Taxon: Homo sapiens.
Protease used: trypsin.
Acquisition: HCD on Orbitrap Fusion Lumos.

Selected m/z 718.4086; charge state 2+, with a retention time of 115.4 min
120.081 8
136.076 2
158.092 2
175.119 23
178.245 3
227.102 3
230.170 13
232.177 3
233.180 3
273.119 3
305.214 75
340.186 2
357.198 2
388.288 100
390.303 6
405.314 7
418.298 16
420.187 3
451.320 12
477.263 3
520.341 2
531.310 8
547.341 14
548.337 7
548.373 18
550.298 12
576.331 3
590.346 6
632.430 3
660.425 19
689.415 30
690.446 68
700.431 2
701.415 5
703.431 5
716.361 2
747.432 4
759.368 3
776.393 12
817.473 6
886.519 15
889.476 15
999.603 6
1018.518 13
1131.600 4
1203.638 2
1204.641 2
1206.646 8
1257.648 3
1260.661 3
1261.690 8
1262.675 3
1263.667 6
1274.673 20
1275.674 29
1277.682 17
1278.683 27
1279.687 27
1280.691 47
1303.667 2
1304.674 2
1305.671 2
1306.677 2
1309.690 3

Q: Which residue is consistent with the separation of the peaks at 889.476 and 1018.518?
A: Difference 129.042, in line with glutamate (E) (residue mass 129.043).

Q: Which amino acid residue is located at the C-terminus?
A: Arginine, written R.

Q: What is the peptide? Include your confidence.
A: [+304.2071]-IELPELFDR
Confidence: 99%
Could also be: none found

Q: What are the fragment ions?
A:
ion	m/z
y1	175.119
y4	550.298
y6	776.393
y7	889.476
y8	1018.518
b1	418.298
b2	547.341
b3	660.425
b5	886.519
b6	999.603
b8	1261.690
y1-NH3	158.092
y2-NH3	273.119
y3-NH3	420.187
y6-NH3	759.368
a1	390.303
a3	632.430
int. ELP	340.186
immonium F	120.081
whole tag	305.214

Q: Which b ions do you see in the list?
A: b1, b2, b3, b5, b6 and b8.

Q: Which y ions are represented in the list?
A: y1, y4, y6, y7 and y8.